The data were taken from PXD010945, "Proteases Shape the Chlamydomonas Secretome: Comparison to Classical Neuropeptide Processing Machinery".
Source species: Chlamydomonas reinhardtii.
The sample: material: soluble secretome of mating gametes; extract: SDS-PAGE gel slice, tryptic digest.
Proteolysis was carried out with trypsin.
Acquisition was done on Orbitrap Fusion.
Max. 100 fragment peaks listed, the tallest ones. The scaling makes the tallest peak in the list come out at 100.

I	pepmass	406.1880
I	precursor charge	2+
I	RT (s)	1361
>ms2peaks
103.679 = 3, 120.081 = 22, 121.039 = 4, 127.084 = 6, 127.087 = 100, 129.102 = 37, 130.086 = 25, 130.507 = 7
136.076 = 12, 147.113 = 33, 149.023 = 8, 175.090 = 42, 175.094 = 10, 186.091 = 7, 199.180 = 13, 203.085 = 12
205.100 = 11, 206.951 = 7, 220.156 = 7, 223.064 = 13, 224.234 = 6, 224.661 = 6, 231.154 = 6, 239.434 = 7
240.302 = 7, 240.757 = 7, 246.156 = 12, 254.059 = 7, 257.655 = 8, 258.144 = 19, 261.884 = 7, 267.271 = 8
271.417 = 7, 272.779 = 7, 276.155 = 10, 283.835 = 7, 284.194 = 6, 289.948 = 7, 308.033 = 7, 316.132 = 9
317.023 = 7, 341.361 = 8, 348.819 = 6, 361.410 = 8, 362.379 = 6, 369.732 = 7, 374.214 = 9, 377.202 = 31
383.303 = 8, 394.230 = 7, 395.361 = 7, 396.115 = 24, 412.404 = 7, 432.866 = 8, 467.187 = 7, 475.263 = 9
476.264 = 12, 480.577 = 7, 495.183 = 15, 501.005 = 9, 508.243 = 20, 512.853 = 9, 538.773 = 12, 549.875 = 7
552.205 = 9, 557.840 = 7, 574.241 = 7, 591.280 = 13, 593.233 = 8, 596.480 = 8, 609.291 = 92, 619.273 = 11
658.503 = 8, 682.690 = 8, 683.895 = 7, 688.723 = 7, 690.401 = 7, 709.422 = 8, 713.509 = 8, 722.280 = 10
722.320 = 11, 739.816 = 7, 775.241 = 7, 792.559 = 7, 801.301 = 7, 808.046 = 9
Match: AMTMTEK
Est. probability: 0.99
Formula: C32H58N8O12S2; Monoisotopic mass: 810.3616 Da; Mass error: -0.1 ppm; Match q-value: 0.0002; From protein: Aconitase/3-isopropylmalate dehydratase large subunit alpha/beta/alpha domain-containing protein (CHLRE_01g004500v5, A8JG03); Measured neutral mass: 810.361 Da
Peak identities:
609.291	y5
175.090	a2
129.102	y1-H2O
147.113	y1
377.202	y3
130.086	y1-NH3
508.243	y4
258.144	y2-H2O
591.280	y5-H2O
203.085	b2
722.320	y6-H2O
276.155	y2